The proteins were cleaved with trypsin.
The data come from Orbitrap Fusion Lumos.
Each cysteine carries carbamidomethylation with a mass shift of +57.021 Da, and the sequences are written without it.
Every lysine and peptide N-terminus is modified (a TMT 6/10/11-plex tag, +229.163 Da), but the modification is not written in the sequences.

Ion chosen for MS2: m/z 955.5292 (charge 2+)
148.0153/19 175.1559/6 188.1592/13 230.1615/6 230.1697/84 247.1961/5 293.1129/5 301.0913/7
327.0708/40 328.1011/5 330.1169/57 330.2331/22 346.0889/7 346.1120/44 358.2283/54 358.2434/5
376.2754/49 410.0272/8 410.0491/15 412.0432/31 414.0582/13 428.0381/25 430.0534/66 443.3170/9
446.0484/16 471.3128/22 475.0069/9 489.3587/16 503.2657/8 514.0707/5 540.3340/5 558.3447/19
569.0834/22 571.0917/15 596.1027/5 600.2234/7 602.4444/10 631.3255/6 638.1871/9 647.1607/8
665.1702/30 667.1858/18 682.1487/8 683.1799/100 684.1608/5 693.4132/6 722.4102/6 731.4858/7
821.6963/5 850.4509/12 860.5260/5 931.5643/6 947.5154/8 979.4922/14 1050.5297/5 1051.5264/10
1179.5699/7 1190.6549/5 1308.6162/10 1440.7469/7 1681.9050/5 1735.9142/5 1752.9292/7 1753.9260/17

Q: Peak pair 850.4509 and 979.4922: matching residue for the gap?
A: They sit 129.0413 apart, and that matches glutamate (E) (residue mass 129.0426).

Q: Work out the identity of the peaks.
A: 230.1697: whole tag; 330.2331: a1+; 358.2283: b1+; 376.2754: y1+; 443.3170: a2+; 471.3128: b2+; 489.3587: y2+; 540.3340: b3-H2O+; 558.3447: b3+; 602.4444: y3+; 731.4858: y4+; 850.4509: b5+; 860.5260: y5+; 931.5643: y6+; 979.4922: b6+; 1050.5297: b7+; 1179.5699: b8+; 1308.6162: b9+

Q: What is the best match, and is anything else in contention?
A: QLSYEEAEELIK
Conf.: 0.99
Runners-up: none

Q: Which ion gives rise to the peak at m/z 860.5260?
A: The annotation at m/z 860.5260 is y5+, which stands for the last 5 residues (EELIK), charge 1+.

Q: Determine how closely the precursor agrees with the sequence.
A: The calculated m/z equals 955.5298; accordingly, the error equals -0.6 ppm.